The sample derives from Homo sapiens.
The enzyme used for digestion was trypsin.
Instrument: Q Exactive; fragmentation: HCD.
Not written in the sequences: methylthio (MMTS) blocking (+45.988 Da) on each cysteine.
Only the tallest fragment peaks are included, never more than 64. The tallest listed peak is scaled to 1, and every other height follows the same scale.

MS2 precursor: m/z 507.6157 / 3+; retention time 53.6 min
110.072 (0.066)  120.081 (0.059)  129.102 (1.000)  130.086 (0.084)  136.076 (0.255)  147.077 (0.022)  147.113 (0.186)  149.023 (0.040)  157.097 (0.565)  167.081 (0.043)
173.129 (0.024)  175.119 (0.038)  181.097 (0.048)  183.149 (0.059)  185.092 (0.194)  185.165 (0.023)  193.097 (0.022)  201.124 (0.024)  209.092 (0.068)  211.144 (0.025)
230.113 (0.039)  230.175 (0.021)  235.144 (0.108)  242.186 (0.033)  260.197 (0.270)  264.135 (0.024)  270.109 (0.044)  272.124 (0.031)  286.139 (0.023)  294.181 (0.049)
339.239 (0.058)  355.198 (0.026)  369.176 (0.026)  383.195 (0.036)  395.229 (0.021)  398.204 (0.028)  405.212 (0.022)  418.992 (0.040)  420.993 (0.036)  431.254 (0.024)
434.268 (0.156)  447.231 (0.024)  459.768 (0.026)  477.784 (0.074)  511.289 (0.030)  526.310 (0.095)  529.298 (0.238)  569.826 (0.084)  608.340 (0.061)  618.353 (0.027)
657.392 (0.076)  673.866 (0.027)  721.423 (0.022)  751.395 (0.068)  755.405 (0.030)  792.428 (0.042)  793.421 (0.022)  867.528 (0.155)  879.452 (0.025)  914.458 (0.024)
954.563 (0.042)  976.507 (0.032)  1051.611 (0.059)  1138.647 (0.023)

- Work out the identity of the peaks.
  a2 at 129.102, y1-NH3 at 130.086, y1 at 147.113, b2 at 157.097, internal PS-H2O at 167.081, internal PI-CO at 183.149, internal PS at 185.092, internal PI at 211.144, y2-H2O at 242.186, y2 at 260.197, internal PGD at 270.109, internal SPS at 272.124, b3 at 286.139, internal PIK at 339.239, a4 at 355.198, internal PSPS at 369.176, b4 at 383.195, internal PSPI at 395.229, internal KPGD at 398.204, y8²⁺ at 434.268, y9²⁺ at 477.784, y5-H2O at 511.289, y10²⁺ at 526.310, y5 at 529.298, y11²⁺ at 569.826, internal PIKPGD at 608.340, y12²⁺ at 618.353, y6 at 657.392, y13-H2O²⁺ at 673.866, y8 at 867.528, y9 at 954.563, y10 at 1051.611, y11 at 1138.647

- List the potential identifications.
  GVEPSPSPIKPGDIK
Conf.: secure, 99%